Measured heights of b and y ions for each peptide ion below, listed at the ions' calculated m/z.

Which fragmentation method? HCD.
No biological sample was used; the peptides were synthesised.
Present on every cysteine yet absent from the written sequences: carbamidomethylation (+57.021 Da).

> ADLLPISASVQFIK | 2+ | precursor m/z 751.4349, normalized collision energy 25
1089.630|999 <y10+>
300.155|785 <b3+>
545.319|616 <y10++>
413.239|241 <b4+>
879.493|122 <y8+>
601.861|77 <y11++>
792.461|53 <y7+>
992.578|39 <y9+>
721.424|37 <y6+>
510.292|32 <b5+>
147.113|28 <y1+>
535.324|26 <y4+>
1202.714|22 <y11+>
187.071|21 <b2+>
407.265|19 <y3+>
623.376|16 <b6+>
260.197|12 <y2+>
634.392|10 <y5+>

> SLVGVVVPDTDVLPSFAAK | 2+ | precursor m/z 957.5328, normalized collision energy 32
1260.647|999 <y12+>
620.340|886 <y6+>
456.282|433 <b5+>
357.213|344 <b4+>
555.350|301 <b6+>
1359.715|245 <y13+>
1458.784|202 <y14+>
201.123|183 <b2+>
733.424|168 <y7+>
1048.567|108 <y10+>
300.192|107 <b3+>
832.493|90 <y8+>
630.827|69 <y12++>
654.419|57 <b7+>
947.520|49 <y9+>
1163.594|45 <y11+>
289.187|43 <y3+>
436.255|32 <y4+>
680.361|28 <y13++>
218.150|26 <y2+>
1614.874|24 <y16+>
1557.852|16 <y15+>
523.287|15 <y5+>
147.113|15 <y1+>

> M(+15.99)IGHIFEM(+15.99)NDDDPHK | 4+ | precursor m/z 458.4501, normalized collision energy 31
381.224|999 <y3+>
191.116|473 <y3++>
284.172|277 <y2+>
611.278|268 <y5+>
147.113|180 <y1+>
726.305|161 <y6+>
496.251|160 <y4+>
248.629|132 <y4++>
455.207|120 <b4+>
840.348|114 <y7+>
422.705|85 <b7++>
306.143|83 <y5++>
844.402|54 <b7+>
568.291|49 <b5+>
494.195|49 <y8++>
420.678|47 <y7++>
363.656|45 <y6++>
632.251|41 <y10++>
524.225|33 <y13+++>
558.717|25 <y9++>
715.360|25 <b6+>

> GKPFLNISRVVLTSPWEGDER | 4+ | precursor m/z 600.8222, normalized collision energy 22
444.696|999 <y7++>
756.948|684 <b14++>
605.253|539 <y5+>
476.210|501 <y4+>
713.432|192 <b13++>
662.909|181 <b12++>
791.332|176 <y6+>
304.162|114 <y2+>
175.119|114 <y1+>
888.385|111 <y7+>
898.515|102 <b16++>
488.212|101 <y8++>
606.367|100 <b11++>
642.360|98 <b17+++>
581.972|96 <y15+++>
599.345|96 <b16+++>
507.298|78 <b9++>
772.397|66 <y13++>